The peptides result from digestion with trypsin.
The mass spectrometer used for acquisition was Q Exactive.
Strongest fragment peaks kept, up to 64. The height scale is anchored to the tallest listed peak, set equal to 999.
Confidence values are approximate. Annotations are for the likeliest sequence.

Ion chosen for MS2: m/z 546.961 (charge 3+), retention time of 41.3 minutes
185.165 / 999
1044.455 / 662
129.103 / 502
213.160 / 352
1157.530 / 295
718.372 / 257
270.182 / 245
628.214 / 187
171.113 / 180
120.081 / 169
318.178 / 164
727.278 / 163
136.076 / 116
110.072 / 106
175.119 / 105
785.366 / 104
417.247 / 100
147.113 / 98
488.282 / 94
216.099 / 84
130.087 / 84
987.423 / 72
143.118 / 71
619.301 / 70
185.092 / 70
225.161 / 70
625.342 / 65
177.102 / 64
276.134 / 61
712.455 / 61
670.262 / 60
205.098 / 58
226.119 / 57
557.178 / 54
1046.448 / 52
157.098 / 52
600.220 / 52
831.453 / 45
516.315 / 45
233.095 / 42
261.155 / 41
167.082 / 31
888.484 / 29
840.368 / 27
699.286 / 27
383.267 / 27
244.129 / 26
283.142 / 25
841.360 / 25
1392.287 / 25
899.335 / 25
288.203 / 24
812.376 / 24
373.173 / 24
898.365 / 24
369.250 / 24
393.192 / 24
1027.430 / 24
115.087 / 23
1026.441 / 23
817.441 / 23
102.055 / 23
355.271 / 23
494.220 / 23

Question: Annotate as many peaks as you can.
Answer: 147.113 (y1) | 261.155 (y2) | 318.178 (y3) | 417.247 (y4) | 488.282 (y5) | 625.342 (y6) | 785.366 (y7) | 393.192 (y7(2+)) | 987.423 (y9) | 494.220 (y9(2+)) | 1044.455 (y10) | 1157.530 (y11) | 213.160 (b2) | 383.267 (b4) | 129.103 (y1-H2O) | 130.087 (y1-NH3) | 244.129 (y2-NH3) | 1026.441 (y10-H2O) | 1027.430 (y10-NH3) | 185.165 (a2) | 355.271 (a4) | 143.118 (int(LG-CO)) | 157.098 (int(GV)) | 171.113 (int(LG)) | 270.182 (int(VLG)) | 369.250 (int(VLGV)) | 373.173 (int(IGSD)) | 110.072 (imm H)

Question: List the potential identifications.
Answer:
1) LVLGVIGSDC(+57.02)HAVGNK (high)

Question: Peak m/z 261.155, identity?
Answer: m/z 261.155 is labelled y2, which refers to the last 2 residues (NK), charge 1+.

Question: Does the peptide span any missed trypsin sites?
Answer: The peptide contains none.

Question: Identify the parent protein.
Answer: Glutamate mutase sigma subunit (glmS, S6A8B9, Treponema pedis), residues 7 to 22.